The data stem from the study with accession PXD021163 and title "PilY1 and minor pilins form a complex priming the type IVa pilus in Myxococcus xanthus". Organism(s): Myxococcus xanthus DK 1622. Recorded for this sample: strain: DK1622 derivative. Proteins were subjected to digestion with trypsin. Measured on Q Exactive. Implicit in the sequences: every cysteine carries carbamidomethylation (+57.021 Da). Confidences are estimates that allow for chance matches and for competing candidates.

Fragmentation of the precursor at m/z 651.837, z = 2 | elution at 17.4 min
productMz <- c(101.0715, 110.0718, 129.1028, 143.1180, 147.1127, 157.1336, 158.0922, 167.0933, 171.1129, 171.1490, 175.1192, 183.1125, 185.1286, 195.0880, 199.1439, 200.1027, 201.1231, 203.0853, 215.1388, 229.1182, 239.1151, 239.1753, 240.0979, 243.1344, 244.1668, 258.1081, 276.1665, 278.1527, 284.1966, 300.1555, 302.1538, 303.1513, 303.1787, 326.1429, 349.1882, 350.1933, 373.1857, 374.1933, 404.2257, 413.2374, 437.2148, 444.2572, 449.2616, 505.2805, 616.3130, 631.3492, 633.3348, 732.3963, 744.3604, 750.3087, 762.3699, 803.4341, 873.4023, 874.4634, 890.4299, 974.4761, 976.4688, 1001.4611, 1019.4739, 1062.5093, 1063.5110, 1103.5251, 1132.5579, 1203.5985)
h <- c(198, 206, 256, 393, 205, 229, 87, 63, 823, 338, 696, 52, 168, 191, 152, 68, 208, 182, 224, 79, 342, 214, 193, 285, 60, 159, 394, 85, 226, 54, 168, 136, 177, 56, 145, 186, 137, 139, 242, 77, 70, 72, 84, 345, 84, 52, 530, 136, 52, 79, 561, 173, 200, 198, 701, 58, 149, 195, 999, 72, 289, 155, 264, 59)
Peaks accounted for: imm(Q) (101.0715); a2 (143.1180); internal-AI-CO (157.1336); y1-NH3 (158.0922); b2 (171.1129); y1 (175.1192); internal-AI (185.1286); internal-IE-CO (215.1388); internal-EQ-H2O (240.0979); internal-IE (243.1344); internal-EQ (258.1081); b3 (284.1966); y3 (303.1787); y4 (404.2257); b4 (413.2374); y6-NH3 (616.3130); y6 (633.3348); y7-H2O (744.3604); y7 (762.3699); y8-NH3 (873.4023); y8 (890.4299); y9-H2O (1001.4611); y9 (1019.4739); y10 (1132.5579); y11 (1203.5985)
What it could be:
  VAIEQEQTTGAR: secure
PTMs: none
Formula: C53H91N17O21
Bond coverage: 9 of 11
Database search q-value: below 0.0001
From protein: Immunity MXAN-0049 protein domain-containing protein (MXAN_1254, Q1DCW2)
Position in protein: 174-185
Protein's organism: Myxococcus xanthus
Observed mass: 1301.659 Da